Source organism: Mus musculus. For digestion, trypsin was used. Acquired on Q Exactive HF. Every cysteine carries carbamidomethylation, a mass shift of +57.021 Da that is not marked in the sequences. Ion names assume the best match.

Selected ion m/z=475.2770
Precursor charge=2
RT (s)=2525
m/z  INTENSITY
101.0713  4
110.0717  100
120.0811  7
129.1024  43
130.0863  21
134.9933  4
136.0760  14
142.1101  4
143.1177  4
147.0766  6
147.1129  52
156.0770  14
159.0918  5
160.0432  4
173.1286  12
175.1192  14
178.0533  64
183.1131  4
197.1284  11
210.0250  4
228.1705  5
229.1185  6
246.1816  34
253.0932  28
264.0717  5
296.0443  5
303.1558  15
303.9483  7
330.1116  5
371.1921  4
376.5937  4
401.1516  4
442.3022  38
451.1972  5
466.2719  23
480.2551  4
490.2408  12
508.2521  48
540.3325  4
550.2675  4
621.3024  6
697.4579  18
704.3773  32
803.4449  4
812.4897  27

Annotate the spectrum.
147.1129 y1 +K, 246.1816 y2 +V, 442.3022 y4 +PV, 697.4579 y7 +GVV, 812.4897 y8 +N[Deamidated], 253.0932 b2 +HN[Deamidated], 508.2521 b5 +GVV, 303.1558 b6^2 +P, 704.3773 b7 +V, 803.4449 b8 +V, 129.1024 y1-H2O, 130.0863 y1-NH3, 228.1705 y2-H2O, 490.2408 b5-H2O, 480.2551 a5, 466.2719 prec-H2O^2, 197.1284 int(VP), 371.1921 int(N[Deamidated]GVV), 110.0717 imm. H

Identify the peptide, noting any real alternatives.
{"HN[Deamidated]GVVPVVK": 0.99}

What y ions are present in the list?
y1, y2, y4, y7 and y8.

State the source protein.
Leucine--tRNA ligase, cytoplasmic (Lars1, Q8BMJ2), residues 344 to 352.